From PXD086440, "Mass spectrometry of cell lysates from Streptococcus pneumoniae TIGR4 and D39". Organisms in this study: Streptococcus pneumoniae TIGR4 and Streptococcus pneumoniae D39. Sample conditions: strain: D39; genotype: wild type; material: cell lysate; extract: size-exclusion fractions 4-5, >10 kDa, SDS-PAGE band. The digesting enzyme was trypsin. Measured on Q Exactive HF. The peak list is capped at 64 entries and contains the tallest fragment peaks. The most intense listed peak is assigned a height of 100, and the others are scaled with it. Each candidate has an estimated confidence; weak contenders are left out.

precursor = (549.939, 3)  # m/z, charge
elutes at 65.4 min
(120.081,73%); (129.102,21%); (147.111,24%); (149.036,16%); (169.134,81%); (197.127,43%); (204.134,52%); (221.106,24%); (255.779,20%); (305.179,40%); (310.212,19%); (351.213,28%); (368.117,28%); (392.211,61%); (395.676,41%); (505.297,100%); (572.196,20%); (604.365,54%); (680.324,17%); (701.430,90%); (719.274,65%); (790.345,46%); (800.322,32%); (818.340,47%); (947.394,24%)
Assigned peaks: immonium F (120.08) | y1-H2O (129.10) | y1 (147.11) | int(PV-CO) (169.13) | int(PV) (197.13) | y2 (204.13) | y3 (305.18) | int(PVL) (310.21) | y7(2+) (351.21) | int(HDD) (368.12) | y4 (392.21) | y5 (505.30) | y6 (604.37) | y7 (701.43) | b6 (719.27) | a7 (790.35) | b7-H2O (800.32) | b7 (818.34) | b8 (947.39)
Top hit: FGFHDDVEPVLSTGK - almost certain
PTMs: none
Molecular formula: C75H110N18O24
Calculated mass: 1646.7940 Da
Backbone bonds with an ion: 9 of 14
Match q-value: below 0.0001
Species: Streptococcus pneumoniae
Order not shown by the fragments: F1-D6